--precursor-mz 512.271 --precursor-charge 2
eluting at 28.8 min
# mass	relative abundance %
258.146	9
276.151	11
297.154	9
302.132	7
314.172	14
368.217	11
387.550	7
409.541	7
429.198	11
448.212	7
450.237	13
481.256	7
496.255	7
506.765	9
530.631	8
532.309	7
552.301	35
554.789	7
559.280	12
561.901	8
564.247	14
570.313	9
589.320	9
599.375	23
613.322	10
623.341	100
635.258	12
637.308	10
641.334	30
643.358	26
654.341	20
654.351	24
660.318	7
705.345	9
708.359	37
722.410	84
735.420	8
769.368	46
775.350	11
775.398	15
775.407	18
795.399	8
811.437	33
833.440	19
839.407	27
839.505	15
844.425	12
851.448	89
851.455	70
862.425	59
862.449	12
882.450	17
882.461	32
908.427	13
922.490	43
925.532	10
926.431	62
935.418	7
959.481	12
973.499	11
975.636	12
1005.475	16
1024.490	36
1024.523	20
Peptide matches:
1) TAEVAELYK	99%
Chemical formula: C46H74N10O16
Monoisotopic mass: 1022.5284 Da
Explained intensity: 29%
Backbone bonds with an ion: 5 of 8
From protein: Adenylate kinase (adk, A0A3M7L7U9)
Organism: Chryseobacterium nematophagum
Matched peaks: 302.132 is b3+, 314.172 is internal AEL, 429.198 is internal EVAE, 552.301 is y4+, 623.341 is y5+, 722.410 is y6+, 833.440 is y7-H2O+, 851.448 is y7+, 922.490 is y8+

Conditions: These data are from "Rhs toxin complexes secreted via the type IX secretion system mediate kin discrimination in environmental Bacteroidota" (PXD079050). The sample was taken from Chryseobacterium nematophagum. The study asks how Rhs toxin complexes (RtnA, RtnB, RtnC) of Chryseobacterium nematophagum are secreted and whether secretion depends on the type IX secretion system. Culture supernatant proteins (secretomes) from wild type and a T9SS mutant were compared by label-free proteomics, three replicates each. Recorded for this sample: material: culture supernatant (secreted proteins); time: overnight culture; extract: TCA precipitation. The peptides come from proteins digested with trypsin. MS instrument: timsTOF HT.